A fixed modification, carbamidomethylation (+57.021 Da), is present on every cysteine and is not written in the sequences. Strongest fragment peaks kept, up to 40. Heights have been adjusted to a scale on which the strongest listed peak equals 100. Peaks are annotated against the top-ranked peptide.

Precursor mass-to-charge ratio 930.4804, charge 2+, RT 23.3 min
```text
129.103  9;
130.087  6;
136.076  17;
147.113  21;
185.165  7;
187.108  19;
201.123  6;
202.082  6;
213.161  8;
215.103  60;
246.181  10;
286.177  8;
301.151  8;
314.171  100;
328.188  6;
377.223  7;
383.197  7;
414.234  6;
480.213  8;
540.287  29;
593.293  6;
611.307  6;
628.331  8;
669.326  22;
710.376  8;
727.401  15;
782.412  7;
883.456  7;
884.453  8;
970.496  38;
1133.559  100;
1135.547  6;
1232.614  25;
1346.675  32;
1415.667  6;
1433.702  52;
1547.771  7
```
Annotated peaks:
ion	m/z
y1-18	129.103
y1-17	130.087
imm(Y)	136.076
y1	147.113
int(VL-28)	185.165
a2	187.108
int(LS)	201.123
int(SN)	202.082
int(VL)	213.161
b2	215.103
y2	246.181
a3	286.177
int(SNV)	301.151
b3	314.171
int(DVL)	328.188
y3	377.223
int(VLSN)	414.234
y4	540.287
b6-17	611.307
b6	628.331
y5	669.326
b7-17	710.376
b7	727.401
y6	782.412
y7	883.456
y7 13C	884.453
y8	970.496
y9	1133.559
y10	1232.614
y11	1346.675
y12	1433.702
Ranked matches:
- VDVLSNVYSTLEYMVK (99%)
PTMs: none
Elemental formula: C84H134N18O27S
Precursor mass error: +4.1 ppm
Share of listed intensity explained: 94%
Protein match: Osmiophilic body protein G377 (PF3D7_1250100, Q8I4T3)
Residues: 1499-1514
Protein's organism: Plasmodium falciparum
Measured neutral mass: 1858.946 Da

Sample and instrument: Taxon: Plasmodium falciparum 3D7. Experimental condition: strain: 3D7; material: gametocytes; extract: acid-extracted histones, in-gel digest. Peptides were generated by digestion with trypsin. Measurements were performed with Q Exactive Plus as the instrument.